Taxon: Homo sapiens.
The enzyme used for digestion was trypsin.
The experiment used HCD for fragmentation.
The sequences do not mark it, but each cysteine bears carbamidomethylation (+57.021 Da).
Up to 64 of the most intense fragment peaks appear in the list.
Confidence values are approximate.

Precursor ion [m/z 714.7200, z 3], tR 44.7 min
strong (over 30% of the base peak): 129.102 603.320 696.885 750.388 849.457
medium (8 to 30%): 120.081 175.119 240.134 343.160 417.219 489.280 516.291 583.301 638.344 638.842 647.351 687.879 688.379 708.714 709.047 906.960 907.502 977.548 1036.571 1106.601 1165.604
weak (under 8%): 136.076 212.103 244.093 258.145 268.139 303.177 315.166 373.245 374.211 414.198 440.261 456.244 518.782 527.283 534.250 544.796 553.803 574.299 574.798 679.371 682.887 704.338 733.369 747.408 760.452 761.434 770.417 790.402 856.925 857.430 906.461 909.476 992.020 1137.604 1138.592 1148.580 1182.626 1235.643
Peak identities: y1 = 175.119; y3 = 303.177; y4 = 417.219; y5 = 516.291; y6 = 603.320; y7 = 750.388; y8 = 849.457; y9 = 977.548; y9^2 = 489.280; y10 = 1106.601; y10^2 = 553.803; y11 = 1235.643; b5 = 647.351; b6 = 760.452; b7 = 907.502; b8 = 1036.571; b8^2 = 518.782; b9 = 1165.604; b9^2 = 583.301; b11^2 = 696.885; b12^2 = 770.417; y7-NH3 = 733.369; y10-H2O^2 = 544.796; y15-NH3^2 = 856.925; b2-NH3 = 268.139; b9-NH3 = 1148.580; b9-H2O^2 = 574.299; b9-NH3^2 = 574.798; b10-H2O^2 = 638.344; b10-NH3^2 = 638.842; b11-H2O^2 = 687.879; b11-NH3^2 = 688.379; a9 = 1137.604; prec-H2O^3 = 708.714; prec-NH3^3 = 709.047; EK-H2O internal = 240.134; EK internal = 258.145; Imm-F = 120.081; y15-NH3^2 iso1 = 857.430
Candidate sequences:
* QRKFSIFEEKVFSVNGAR	95%
Monoisotopic mass: 2141.1382 Da
Error: -0.0 ppm
Explained intensity: 78%
Bond coverage: 12 of 17
Protein: RWD domain-containing protein 2B (RWDD2B, P57060)
Protein's organism: Homo sapiens
Order taken from the database: Q1-S5, G16-A17